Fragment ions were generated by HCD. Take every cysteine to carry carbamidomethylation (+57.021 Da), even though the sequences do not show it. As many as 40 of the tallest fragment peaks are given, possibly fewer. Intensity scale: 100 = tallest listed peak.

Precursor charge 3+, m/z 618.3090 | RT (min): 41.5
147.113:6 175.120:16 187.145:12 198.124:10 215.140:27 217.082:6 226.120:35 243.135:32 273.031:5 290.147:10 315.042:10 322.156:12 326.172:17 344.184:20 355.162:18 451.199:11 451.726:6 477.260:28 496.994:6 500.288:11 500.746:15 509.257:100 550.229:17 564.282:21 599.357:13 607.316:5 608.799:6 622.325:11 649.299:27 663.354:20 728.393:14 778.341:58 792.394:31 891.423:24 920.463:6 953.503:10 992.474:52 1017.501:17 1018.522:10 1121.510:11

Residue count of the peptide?
Its length is 15 residues.

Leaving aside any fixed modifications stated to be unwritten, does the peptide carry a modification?
Yes. What should be reported: oxidation on M14.

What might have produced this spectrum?
1. FVPLYTDPQEVLEM[Oxidation]R (probable, 90%)

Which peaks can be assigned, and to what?
175.120 y1, 322.156 y2, 451.199 y3, 564.282 y4, 663.354 y5, 792.394 y6, 920.463 y7, 1017.501 y8, 509.257 y8^2, 500.288 y4-64, 599.357 y5-64, 728.393 y6-64, 451.726 y7-18^2, 953.503 y8-64, 477.260 y8-64^2, 500.746 y8-17^2, 355.162 int PQE

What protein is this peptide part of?
Beta-adducin (ADD2, P35612), residues 485 to 499.

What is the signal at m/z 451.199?
Ion: y3. m/z: 451.199. Corresponds to the last 3 residues (EMR), charge 1+.

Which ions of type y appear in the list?
y1, y2, y3, y4, y5, y6, y7 and y8.

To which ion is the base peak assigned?
The ion y8^2 accounts for m/z 509.257: the last 8 residues (PQEVLEMR), charge 2+.